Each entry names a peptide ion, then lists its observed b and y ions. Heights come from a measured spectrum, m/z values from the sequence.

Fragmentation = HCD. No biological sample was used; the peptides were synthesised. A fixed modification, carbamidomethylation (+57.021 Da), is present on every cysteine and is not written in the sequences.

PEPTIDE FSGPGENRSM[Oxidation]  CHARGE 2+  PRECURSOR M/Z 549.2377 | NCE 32
166.053[9] [y1]
235.108[11] [b2]
253.085[5] [y2]
292.129[1] [b3]
355.150[1] [y6^2+]
389.182[1] [b4]
403.677[100] [y7^2+]
409.186[5] [y3]
432.187[50] [y8^2+]
446.203[1] [b5]
475.703[8] [y9^2+]
523.229[27] [y4]
652.272[14] [y5]
709.293[48] [y6]
806.346[24] [y7]
863.368[35] [y8]
950.400[20] [y9]

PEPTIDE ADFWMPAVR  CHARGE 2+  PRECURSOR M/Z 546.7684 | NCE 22
175.119[5] [y1]
187.071[9] [b2]
274.187[1] [y2]
334.140[27] [b3]
345.224[2] [y3]
380.202[5] [y6^2+]
442.277[100] [y4]
453.736[38] [y7^2+]
520.219[19] [b4]
573.318[81] [y5]
651.260[18] [b5]
759.397[52] [y6]
906.465[9] [y7]
918.418[1] [b8]
1021.492[1] [y8]

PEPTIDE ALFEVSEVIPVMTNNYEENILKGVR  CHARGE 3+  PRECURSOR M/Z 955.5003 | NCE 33
175.119[37] [y1]
185.128[39] [b2]
331.209[28] [y3]
332.197[31] [b3]
459.304[9] [y4]
461.239[44] [b4]
560.308[22] [b5]
572.388[16] [y5]
647.340[13] [b6]
775.402[16] [y13^2+]
840.922[31] [y14^2+]
928.557[11] [y8]
938.983[100] [y16^2+]
995.525[44] [y17^2+]
1057.600[22] [y9]
1220.663[33] [y10]
1334.706[16] [y11]
1448.749[15] [y12]
1549.797[16] [y13]
1680.837[16] [y14]
1876.959[24] [y16]

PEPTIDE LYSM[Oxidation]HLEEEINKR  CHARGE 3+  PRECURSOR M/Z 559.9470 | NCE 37
175.119[84] [y1]
277.155[10] [b2]
417.257[18] [y3]
530.341[20] [y4]
584.309[53] [y9^2+]
659.383[27] [y5]
701.343[13] [y11^2+]
782.875[14] [y12^2+]
788.426[34] [y6]
917.469[100] [y7]
1030.553[59] [y8]

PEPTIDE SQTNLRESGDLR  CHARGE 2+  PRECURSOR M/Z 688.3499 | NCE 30
175.119[5] [y1]
216.098[4] [b2]
288.203[100] [y2]
317.146[1] [b3]
473.259[1] [y8^2+]
544.752[1] [b10^2+]
547.283[3] [y5]
676.326[2] [y6]
700.374[1] [b6]
829.416[2] [b7]
1088.497[88] [b10]
1201.581[3] [b11]

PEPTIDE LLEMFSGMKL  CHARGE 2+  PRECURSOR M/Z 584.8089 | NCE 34
132.102[34] [y1]
227.175[51] [b2]
260.197[28] [y2]
341.683[2] [y6^2+]
356.218[19] [b3]
391.237[7] [y3]
448.259[15] [y4]
487.258[2] [b4]
535.291[29] [y5]
634.327[3] [b5]
682.359[32] [y6]
813.400[46] [y7]
942.442[100] [y8]
1055.526[27] [y9]

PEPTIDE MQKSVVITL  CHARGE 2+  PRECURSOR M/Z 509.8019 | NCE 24
132.102[17] [y1]
233.150[100] [y2]
260.106[13] [b2]
337.189[2] [b6^2+]
346.234[10] [y3]
388.201[3] [b3]
393.731[8] [b7^2+]
444.255[34] [b8^2+]
445.302[2] [y4]
475.233[1] [b4]
574.302[6] [b5]
673.370[32] [b6]
759.497[16] [y7]
786.454[76] [b7]
887.502[20] [b8]

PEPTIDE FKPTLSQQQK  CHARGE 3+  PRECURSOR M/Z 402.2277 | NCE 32
147.113[32] [y1]
202.119[1] [y3^2+]
237.639[3] [b4^2+]
266.148[2] [y4^2+]
275.171[26] [y2]
276.171[36] [b2]
294.181[24] [b5^2+]
309.664[4] [y5^2+]
337.697[2] [b6^2+]
373.223[2] [b3]
401.727[1] [b7^2+]
403.230[23] [y3]
465.256[5] [y8^2+]
465.756[2] [b8^2+]
474.271[22] [b4]
529.304[5] [y9^2+]
531.289[19] [y4]
587.355[6] [b5]
618.321[100] [y5]
674.387[2] [b6]
731.405[9] [y6]
832.452[9] [y7]
929.505[4] [y8]
930.504[2] [b8]

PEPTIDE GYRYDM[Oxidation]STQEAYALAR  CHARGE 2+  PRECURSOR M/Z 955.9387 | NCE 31
175.119[44] [y1]
221.092[10] [b2]
246.156[9] [y2]
359.240[7] [y3]
377.193[19] [b3]
430.277[14] [y4]
593.341[7] [y5]
624.253[9] [b10^2+]
655.283[100] [b5]
659.772[12] [b11^2+]
664.378[38] [y6]
793.420[13] [y7]
845.896[3] [y14^2+]
921.479[24] [y8]
927.428[3] [y15^2+]
1022.527[24] [y9]
1109.559[30] [y10]
1118.457[4] [b9]
1247.500[10] [b10]
1256.594[24] [y11]
1318.537[8] [b11]
1371.621[4] [y12]
1534.684[5] [y13]
1552.637[6] [b13]
1690.785[5] [y14]
1736.758[3] [b15]

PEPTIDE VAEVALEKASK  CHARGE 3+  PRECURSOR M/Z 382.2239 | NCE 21
147.113[3] [y1]
171.113[19] [b2]
234.145[2] [y2]
300.155[6] [b3]
305.182[1] [y3]
373.724[6] [y7^2+]
423.258[16] [y8^2+]
433.277[2] [y4]
470.261[2] [b5]
487.779[51] [y9^2+]
523.298[100] [y10^2+]
562.320[5] [y5]
675.404[6] [y6]
746.441[13] [y7]
845.509[4] [y8]

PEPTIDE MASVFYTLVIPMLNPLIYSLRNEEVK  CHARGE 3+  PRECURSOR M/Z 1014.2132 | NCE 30
147.113[6] [y1]
203.085[9] [b2]
246.181[8] [y2]
290.117[13] [b3]
375.224[2] [y3]
389.185[8] [b4]
536.254[4] [b5]
618.309[1] [y5]
730.909[8] [y12^2+]
774.410[6] [y6]
787.930[4] [y13^2+]
844.473[10] [y14^2+]
887.495[2] [y7]
913.449[4] [b8]
958.519[89] [y16^2+]
974.527[9] [y8]
1012.517[5] [b9]
1015.061[100] [y17^2+]
1064.595[15] [y18^2+]
1121.137[7] [y19^2+]
1137.590[16] [y9]
1171.661[10] [y20^2+]
1250.674[5] [y10]
1253.193[6] [y21^2+]
1460.811[23] [y12]
1574.854[10] [y13]
1916.031[10] [y16]